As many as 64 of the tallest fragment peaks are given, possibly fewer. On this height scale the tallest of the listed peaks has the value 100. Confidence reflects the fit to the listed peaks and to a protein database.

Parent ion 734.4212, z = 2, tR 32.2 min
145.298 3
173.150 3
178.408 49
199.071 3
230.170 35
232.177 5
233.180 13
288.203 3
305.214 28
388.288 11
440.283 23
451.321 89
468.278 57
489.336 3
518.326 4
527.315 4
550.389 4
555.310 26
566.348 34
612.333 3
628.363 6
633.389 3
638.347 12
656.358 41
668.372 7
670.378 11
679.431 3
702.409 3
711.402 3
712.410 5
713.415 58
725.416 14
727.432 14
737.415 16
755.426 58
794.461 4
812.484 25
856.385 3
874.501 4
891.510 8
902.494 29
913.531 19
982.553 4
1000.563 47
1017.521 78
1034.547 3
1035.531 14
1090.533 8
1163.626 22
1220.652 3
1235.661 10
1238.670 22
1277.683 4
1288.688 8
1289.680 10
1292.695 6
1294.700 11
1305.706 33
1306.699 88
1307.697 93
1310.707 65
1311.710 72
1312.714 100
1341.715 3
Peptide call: (tmtpro)-YSTVFDK(tmtpro) (confidence 99%)
Molecular formula: C56[13C]14H108N10[15N]4O19
Monoisotopic mass: 1466.8266 Da
Share of listed intensity explained: 47%
Bond coverage: 6 of 6
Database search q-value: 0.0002
Species: Bos taurus
Cleavage: one end was not made by the enzyme
Order not shown by the fragments: none
Fragment annotation:
mz,ion
451.321,y1+
1017.521,b6+
755.426,b4+
713.415,y3+
468.278,b1+
1000.563,y6+
656.358,b3+
566.348,y2+
902.494,b5+
305.214,cleaved tag
555.310,b2+
812.484,y4+
440.283,a1+
913.531,y5+
737.415,b4-H2O+
727.432,a4+
725.416,precursor-H2O++
638.347,b3-H2O+
628.363,a3+
982.553,y6-H2O+
527.315,a2+
874.501,a5+

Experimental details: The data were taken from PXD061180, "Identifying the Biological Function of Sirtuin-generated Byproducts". Derived from Homo sapiens. The proteins were cleaved with trypsin. Instrument: Orbitrap Fusion Lumos; fragmentation: HCD.